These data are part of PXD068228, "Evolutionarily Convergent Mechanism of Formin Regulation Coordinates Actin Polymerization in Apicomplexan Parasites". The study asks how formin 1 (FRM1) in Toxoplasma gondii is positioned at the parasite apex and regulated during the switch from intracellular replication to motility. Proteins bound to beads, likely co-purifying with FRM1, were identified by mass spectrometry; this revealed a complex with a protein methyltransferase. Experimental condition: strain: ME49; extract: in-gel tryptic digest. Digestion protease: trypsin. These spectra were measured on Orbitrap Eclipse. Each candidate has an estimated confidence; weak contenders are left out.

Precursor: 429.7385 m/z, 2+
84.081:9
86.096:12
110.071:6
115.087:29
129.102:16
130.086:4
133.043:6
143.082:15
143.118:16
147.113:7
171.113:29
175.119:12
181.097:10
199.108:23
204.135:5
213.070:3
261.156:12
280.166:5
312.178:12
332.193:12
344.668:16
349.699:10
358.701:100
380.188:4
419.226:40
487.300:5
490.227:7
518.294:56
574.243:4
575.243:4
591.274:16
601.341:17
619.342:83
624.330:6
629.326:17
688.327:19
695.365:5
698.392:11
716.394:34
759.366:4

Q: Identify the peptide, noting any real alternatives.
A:
#1 AAPTVSAGGK - 0.99

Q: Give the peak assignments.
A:
- 147.11: y1
- 204.14: y2
- 261.16: y3
- 332.19: y4
- 419.23: y5
- 518.29: y6
- 619.34: y7
- 716.39: y8
- 358.70: y8(2+)
- 143.08: b2
- 129.10: y1-H2O
- 130.09: y1-NH3
- 349.70: y8-H2O(2+)
- 115.09: a2
- 171.11: int PT-CO
- 181.10: int PT-H2O
- 199.11: int PT
- 84.08: K-NH3 immonium

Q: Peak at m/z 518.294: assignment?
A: m/z 518.294 is assigned as y6, that is, the last 6 residues (VSAGGK), charge 1+.

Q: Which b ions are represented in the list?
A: b2.